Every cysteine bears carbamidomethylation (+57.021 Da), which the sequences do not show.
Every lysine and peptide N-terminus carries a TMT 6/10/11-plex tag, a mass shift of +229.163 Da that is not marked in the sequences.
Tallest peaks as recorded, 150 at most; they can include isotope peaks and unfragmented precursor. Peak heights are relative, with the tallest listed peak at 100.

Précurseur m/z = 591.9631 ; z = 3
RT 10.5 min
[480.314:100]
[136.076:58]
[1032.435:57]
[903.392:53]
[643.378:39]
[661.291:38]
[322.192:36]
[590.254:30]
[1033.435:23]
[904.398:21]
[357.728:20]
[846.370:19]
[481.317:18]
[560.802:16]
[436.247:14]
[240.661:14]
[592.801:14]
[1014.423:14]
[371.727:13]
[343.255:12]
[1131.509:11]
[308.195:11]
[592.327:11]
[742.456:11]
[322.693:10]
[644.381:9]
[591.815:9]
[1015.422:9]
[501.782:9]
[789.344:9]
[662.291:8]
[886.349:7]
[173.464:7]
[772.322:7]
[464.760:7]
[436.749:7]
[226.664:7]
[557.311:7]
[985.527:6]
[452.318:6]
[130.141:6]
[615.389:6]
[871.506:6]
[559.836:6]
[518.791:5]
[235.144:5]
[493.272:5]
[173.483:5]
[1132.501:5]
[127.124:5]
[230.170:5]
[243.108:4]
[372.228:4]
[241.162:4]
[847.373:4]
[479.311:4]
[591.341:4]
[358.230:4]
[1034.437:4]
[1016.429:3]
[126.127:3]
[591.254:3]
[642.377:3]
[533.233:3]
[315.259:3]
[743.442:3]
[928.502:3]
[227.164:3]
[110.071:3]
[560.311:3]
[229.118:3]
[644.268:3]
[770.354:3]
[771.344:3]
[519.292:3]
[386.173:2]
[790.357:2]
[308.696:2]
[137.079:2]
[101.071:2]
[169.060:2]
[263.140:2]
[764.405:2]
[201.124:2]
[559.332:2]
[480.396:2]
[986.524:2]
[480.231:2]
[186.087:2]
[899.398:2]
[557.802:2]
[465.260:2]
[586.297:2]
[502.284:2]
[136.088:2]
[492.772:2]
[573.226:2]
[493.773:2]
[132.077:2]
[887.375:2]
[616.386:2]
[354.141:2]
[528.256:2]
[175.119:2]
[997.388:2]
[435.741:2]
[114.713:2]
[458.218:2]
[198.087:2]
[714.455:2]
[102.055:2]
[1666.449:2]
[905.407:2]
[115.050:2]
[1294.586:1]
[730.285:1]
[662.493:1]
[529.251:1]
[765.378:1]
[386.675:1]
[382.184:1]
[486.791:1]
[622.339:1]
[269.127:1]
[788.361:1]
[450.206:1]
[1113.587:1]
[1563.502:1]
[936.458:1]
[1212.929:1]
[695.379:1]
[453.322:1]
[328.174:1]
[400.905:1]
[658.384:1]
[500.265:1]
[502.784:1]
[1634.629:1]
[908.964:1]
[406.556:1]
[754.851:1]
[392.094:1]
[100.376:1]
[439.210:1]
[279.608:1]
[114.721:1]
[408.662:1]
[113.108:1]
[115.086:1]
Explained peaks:
- y4, 533.233
- y5 +G, 590.254
- y6 +A, 661.291
- y7 +Q, 789.344
- y8 +G, 846.370
- y9 +G, 903.392
- y10 +E, 1032.435
- y11 +V, 1131.509
- b1 +L, 343.255
- b2 +H, 480.314
- b2 2+, 240.661
- b3 +Y, 643.378
- b3 2+, 322.192
- b4 2+ +V, 371.727
- b5 2+ +E, 436.247
- b6 +G, 928.502
- b6 2+, 464.760
- b7 +G, 985.527
- b7 2+, 493.272
- b8 +Q, 1113.587
- y5-NH3, 573.226
- y6-NH3, 644.268
- y7-H2O, 771.344
- y7-NH3, 772.322
- y7-H2O 2+, 386.173
- y10-H2O, 1014.423
- a1, 315.259
- a2, 452.318
- a3, 615.389
- int(GG), 115.050
- int(GQ), 186.087
- int(VE-CO), 201.124
- int(VE), 229.118
- int(YV-CO), 235.144
- int(GGQ), 243.108
- int(YV), 263.140
- int(GNR), 328.174
- Imm-Q, 101.071
- Imm-E, 102.055
- Imm-H, 110.071
- Imm-Y, 136.076
- whole tag, 230.170
- reporter ion, 126.127
- reporter ion, 127.124
- reporter ion, 130.141
- Imm-Y isotope, 137.079
- b2 2+ isotope, 241.162
- b3 2+ isotope, 322.693
- b4 2+ isotope, 372.228
- y7-H2O 2+ isotope, 386.675
- b5 2+ isotope, 436.749
- a2 isotope, 453.322
- b6 2+ isotope, 465.260
- b2 isotope, 481.317
- b7 2+ isotope, 493.773
- y5 isotope, 591.254
- a3 isotope, 616.386
- b3 isotope, 644.381
- y6 isotope, 662.291
- y8 isotope, 847.373
- y9 isotope, 904.398
- y9 2nd isotope, 905.407
- b7 isotope, 986.524
- y10-H2O isotope, 1015.422
- y10-H2O 2nd isotope, 1016.429
- y10 isotope, 1033.435
- y10 2nd isotope, 1034.437
Interpretation: LHYVEGGQAGNRED
ID confidence: 0.99
Mods: only the fixed ones; Chemical formula: C72[13C]4H117N22[15N]O26; Share of listed intensity explained: 74%; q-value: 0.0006; Neutral mass: 1772.867 Da; Peptide ends: one end was not made by the enzyme; Order not fixed by the main ion series: N11-D14

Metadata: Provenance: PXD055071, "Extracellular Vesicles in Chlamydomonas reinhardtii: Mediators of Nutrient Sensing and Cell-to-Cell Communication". Sample source (organism): Chlamydomonas reinhardtii. Experimental condition: material: extracellular vesicles from culture medium. Peptides were generated by digestion with trypsin. Which instrument and fragmentation? Orbitrap Fusion and HCD.